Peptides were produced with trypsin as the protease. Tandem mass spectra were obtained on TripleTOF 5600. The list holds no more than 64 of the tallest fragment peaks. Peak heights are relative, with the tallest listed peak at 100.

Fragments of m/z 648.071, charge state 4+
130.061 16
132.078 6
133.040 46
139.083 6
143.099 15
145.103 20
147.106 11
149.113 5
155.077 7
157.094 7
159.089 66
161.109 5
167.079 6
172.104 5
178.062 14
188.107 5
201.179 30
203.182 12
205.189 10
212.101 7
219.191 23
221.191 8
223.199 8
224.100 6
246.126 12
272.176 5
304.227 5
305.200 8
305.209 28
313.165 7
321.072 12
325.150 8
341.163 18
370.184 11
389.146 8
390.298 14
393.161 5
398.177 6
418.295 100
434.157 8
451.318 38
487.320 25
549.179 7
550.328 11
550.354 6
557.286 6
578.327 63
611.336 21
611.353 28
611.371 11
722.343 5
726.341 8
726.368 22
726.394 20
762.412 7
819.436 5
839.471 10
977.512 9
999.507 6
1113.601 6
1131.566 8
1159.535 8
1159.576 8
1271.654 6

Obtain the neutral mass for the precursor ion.
Result 2588.255 Da; calc: (m/z − 1.00728) × 4.

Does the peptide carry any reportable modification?
Yes. To report: an iTRAQ 8-plex tag on the N-terminus, carbamidomethylation on C2, carbamidomethylation on C12, carbamidomethylation on C13, carbamidomethylation on C16 and an iTRAQ 8-plex tag on K17.

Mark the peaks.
{"159.089": "Imm-W", "212.101": "GPG internal", "341.163": "PGW internal", "389.146": "C(cam)LD internal", "390.298": "a1", "418.295": "b1", "451.318": "y1", "549.179": "C(cam)C(cam)LD internal", "550.328": "a2", "578.327": "b2", "611.353": "y2", "726.368": "y3", "762.412": "b4", "819.436": "b5", "839.471": "y4", "977.512": "b7", "999.507": "y5", "1131.566": "b9", "1159.535": "y6"}

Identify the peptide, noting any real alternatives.
(itraq8)-IC(cam)PSGTGPGWIC(cam)C(cam)LDC(cam)K(itraq8)
Match confidence: 0.99

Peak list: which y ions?
y1, y2, y3, y4, y5 and y6.

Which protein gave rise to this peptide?
Alpha-xylosidase (Ahy_A05g022241, A0A445D029), residues 489 to 505 (not unique: other genes encoding it, 1).

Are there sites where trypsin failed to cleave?
Count: 0.

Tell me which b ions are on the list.
b1, b2, b4, b5, b7 and b9.